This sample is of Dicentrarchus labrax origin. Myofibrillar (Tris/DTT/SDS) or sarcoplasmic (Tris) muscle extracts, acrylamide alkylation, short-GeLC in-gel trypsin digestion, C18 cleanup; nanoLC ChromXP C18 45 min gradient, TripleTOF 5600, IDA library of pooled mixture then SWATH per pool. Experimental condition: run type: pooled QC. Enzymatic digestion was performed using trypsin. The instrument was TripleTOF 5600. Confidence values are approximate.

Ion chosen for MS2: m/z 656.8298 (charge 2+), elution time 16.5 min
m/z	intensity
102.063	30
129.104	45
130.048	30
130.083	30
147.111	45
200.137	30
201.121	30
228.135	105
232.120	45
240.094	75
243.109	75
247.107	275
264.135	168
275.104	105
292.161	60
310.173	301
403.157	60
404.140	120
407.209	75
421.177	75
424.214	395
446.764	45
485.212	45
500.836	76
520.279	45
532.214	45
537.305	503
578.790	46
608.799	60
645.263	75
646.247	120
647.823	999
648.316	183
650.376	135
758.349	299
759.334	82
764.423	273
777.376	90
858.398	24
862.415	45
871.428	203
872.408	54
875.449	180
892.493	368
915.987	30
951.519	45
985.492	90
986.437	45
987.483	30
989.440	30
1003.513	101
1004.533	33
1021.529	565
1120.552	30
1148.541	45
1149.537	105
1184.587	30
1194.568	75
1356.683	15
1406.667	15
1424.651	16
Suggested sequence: QYEQNIINYK [99%]
Modifications: none | Elemental formula: C59H89N15O19 | Calculated mass: 1311.6459 Da | Precursor error: -0.7 ppm | Intensity explained: 80% | Backbone bonds with an ion: 9 of 9 | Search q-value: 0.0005 | Stretches of unproven order: none
Explained peaks:
y1-NH3 130.083
y1 147.111
internal-QN 243.109
a2 264.135
b2-NH3 275.104
y2-H2O 292.161
y2 310.173
b3-H2O 403.157
b3-NH3 404.140
b3 421.177
y3 424.214
y4-NH3 520.279
b4-NH3 532.214
y4 537.305
b5-H2O 645.263
b5-NH3 646.247
precursor-H2O++ 647.823
precursor-NH3++ 648.316
y5 650.376
b6-H2O 758.349
b6-NH3 759.334
y6 764.423
b7-H2O 871.428
b7-NH3 872.408
y7-NH3 875.449
y7 892.493
b8-H2O 985.492
b8-NH3 986.437
y8-H2O 1003.513
y8 1021.529
b9-H2O 1148.541
b9-NH3 1149.537
y9 1184.587